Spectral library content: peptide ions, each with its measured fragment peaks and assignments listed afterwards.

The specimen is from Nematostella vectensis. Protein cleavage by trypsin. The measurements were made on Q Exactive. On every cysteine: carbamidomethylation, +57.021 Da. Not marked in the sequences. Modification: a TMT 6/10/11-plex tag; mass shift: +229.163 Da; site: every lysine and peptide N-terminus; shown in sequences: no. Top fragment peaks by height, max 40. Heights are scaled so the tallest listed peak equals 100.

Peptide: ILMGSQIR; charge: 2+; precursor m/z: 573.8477
101.071:13 = imm. Q
104.053:4 = imm. M
112.087:7 = imm. R-NH3
115.087:4
116.071:6
156.113:7
158.092:17 = y1-NH3
175.118:65 = y1
176.159:9
188.159:9
216.097:3 = SQ internal
230.170:75 = whole tag
271.176:12 = y2-NH3
273.118:3 = GSQ internal
288.202:31 = y2
315.258:25 = a1
343.253:33 = b1
456.337:23 = b2
560.314:10 = y5
587.378:15 = b3
587.425:4
644.399:18 = b4
691.353:17 = y6
703.436:5 = a5
706.500:3
713.420:7 = b5-H2O
730.446:5
731.430:17 = b5
748.456:7
804.437:42 = y7
831.494:8 = a6
841.477:8 = b6-H2O
859.488:25 = b6
917.521:14
971.536:9
988.558:31
989.555:100
989.636:3
1017.629:4
1128.673:6
Estimated probability: 99%